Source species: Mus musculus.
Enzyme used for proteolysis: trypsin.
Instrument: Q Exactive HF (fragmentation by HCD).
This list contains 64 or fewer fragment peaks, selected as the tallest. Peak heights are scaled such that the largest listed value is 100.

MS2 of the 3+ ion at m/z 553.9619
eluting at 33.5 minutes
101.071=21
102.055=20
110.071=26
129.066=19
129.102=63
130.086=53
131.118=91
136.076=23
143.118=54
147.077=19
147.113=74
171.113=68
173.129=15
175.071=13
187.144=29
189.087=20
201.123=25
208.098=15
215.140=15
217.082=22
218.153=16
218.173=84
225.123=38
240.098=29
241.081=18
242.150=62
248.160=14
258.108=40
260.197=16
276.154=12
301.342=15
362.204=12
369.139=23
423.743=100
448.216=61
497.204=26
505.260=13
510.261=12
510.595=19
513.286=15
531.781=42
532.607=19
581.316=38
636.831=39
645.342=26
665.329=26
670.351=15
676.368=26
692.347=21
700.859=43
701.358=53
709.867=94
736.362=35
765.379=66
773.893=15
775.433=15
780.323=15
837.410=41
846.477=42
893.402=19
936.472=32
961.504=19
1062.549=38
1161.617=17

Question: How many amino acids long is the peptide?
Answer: The peptide is 14 residues long.

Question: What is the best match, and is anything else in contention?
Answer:
1. LQEQVTDLRSQNTK [confident]

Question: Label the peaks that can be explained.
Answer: 101.071: Q immonium; 102.055: E immonium; 129.102: y1-18; 130.086: y1-17; 147.113: y1; 173.129: int(VT-28); 189.087: int(TD-28); 201.123: int(VT); 217.082: int(TD); 225.123: b2-17; 240.098: int(QE-18); 242.150: b2; 248.160: y2; 258.108: int(QE); 362.204: y3; 423.743: y7^2; 531.781: y9^2; 581.316: y10^2; 636.831: y11-17^2; 645.342: y11^2; 700.859: y12-18^2; 701.358: y12-17^2; 709.867: y12^2; 765.379: y13-17^2; 773.893: y13^2; 846.477: y7; 961.504: y8; 1062.549: y9; 1161.617: y10

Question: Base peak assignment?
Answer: The m/z 423.743 peak is y7^2, meaning the last 7 residues (LRSQNTK), charge 2+.

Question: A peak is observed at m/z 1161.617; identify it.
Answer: Peak m/z 1161.617 -> y10: the last 10 residues (VTDLRSQNTK), charge 1+.

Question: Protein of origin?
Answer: Nucleoprotein TPR (Tpr, F6ZDS4), residues 774 to 787.